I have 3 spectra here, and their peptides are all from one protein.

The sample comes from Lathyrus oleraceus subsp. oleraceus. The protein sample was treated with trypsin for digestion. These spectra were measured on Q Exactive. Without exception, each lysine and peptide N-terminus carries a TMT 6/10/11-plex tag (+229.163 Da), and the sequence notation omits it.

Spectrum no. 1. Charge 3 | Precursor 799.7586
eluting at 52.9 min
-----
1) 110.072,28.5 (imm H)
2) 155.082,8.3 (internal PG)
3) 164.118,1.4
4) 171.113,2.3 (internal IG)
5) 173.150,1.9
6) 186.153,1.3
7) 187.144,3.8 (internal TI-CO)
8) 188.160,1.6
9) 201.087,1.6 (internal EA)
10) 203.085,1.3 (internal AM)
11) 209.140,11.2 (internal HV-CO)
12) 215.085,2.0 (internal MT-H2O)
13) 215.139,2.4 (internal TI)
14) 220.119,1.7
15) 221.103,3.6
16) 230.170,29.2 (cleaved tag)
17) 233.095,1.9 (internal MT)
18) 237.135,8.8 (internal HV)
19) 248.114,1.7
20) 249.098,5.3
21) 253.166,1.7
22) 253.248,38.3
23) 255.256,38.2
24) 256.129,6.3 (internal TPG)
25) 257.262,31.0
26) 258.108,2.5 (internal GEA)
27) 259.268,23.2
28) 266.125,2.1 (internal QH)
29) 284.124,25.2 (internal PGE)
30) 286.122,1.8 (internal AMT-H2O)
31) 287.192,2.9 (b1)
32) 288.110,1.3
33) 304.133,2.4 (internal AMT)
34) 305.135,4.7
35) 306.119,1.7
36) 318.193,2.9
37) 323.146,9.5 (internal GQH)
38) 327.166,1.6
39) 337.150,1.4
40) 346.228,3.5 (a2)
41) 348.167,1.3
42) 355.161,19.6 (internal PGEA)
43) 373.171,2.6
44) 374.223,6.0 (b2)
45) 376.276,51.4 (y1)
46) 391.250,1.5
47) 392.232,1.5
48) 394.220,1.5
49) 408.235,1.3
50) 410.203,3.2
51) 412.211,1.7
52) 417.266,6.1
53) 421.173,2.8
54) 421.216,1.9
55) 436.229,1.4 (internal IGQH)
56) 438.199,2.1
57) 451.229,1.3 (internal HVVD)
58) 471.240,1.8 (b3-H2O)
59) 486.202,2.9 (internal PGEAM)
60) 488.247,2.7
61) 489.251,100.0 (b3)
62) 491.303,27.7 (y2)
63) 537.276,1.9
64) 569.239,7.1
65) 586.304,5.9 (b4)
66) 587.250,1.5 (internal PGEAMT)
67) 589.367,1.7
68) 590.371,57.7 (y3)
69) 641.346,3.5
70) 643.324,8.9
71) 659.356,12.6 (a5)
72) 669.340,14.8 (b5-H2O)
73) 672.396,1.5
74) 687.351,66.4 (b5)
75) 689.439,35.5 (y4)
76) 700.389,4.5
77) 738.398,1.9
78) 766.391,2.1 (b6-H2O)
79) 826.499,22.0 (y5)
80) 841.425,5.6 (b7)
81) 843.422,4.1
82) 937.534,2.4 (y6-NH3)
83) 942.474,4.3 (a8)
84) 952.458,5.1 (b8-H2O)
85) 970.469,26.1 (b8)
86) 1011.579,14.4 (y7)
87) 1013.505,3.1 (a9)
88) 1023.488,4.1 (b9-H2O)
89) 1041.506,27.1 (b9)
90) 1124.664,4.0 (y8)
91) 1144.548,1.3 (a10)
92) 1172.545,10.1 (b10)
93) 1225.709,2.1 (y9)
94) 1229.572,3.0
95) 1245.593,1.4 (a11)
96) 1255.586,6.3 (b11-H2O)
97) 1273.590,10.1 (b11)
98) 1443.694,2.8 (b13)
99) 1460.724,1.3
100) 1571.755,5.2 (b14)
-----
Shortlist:
1. GSDPTPGEAMTIGQHVVDK, 0.99

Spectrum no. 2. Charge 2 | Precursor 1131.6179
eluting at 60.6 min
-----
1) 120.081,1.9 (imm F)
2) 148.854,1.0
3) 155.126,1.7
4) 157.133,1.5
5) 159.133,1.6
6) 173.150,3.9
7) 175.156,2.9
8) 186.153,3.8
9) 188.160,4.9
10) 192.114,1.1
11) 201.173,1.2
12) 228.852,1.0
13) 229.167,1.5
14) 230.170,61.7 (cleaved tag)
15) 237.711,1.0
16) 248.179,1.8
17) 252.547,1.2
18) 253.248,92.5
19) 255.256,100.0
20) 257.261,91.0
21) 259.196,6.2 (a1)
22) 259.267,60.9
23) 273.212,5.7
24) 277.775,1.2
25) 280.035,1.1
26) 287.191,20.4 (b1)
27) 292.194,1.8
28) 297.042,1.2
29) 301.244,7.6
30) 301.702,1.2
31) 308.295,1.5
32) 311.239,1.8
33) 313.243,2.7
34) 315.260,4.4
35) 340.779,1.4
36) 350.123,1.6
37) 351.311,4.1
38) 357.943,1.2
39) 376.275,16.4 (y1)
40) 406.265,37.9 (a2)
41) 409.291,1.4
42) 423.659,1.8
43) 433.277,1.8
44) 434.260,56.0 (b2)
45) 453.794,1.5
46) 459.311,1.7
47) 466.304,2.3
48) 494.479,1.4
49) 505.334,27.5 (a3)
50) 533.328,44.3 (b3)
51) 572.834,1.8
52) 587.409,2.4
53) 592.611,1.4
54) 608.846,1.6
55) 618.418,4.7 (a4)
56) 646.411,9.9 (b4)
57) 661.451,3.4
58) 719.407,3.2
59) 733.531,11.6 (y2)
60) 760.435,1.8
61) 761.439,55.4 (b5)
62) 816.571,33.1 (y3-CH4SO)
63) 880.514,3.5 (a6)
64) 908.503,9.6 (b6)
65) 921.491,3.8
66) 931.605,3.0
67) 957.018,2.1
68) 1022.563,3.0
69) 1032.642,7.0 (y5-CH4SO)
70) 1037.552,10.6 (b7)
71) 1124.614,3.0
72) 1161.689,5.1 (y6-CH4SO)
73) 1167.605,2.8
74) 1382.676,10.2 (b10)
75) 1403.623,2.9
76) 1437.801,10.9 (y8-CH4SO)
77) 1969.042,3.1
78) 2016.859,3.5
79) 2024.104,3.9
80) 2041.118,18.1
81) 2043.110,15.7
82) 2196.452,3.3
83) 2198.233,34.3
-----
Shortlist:
1. GFVIDFEETDM[Oxidation]KK, 0.99

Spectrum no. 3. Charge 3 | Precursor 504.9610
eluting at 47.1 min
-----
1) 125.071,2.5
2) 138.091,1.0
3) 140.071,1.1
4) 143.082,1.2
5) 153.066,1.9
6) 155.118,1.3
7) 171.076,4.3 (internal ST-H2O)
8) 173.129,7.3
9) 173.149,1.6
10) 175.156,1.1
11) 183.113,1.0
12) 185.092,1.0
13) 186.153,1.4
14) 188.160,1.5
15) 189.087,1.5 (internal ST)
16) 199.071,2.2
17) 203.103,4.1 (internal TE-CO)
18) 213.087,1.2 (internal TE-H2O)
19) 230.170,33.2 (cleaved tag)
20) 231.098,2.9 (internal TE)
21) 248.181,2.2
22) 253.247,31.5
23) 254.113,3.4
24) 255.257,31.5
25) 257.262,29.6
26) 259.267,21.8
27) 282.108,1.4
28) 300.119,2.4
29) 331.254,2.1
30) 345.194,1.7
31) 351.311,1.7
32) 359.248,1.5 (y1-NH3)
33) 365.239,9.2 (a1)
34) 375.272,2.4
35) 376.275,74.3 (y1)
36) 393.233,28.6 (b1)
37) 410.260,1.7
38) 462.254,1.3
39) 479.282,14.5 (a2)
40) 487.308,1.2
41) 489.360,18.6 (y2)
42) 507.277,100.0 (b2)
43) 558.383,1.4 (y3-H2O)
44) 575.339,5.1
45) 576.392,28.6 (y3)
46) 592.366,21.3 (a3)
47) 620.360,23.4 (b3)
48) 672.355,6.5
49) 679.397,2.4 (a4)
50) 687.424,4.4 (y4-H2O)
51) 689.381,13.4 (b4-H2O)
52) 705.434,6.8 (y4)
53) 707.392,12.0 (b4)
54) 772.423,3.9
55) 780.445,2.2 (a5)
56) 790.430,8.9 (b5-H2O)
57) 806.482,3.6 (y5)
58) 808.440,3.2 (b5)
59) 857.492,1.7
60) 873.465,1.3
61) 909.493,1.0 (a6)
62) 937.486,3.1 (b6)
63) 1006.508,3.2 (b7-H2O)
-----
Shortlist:
1. YNISTESIK, 0.99

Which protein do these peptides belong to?
Oil body-associated protein 2A (KIW84_015179, A0A9D5BQ22, Pisum sativum).

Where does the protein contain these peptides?
GSDPTPGEAMTIGQHVVDK (15-33), YNISTESIK (196-204), GFVIDFEETDMKK (229-241).

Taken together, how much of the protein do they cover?
17%, that is 41 of 246 residues.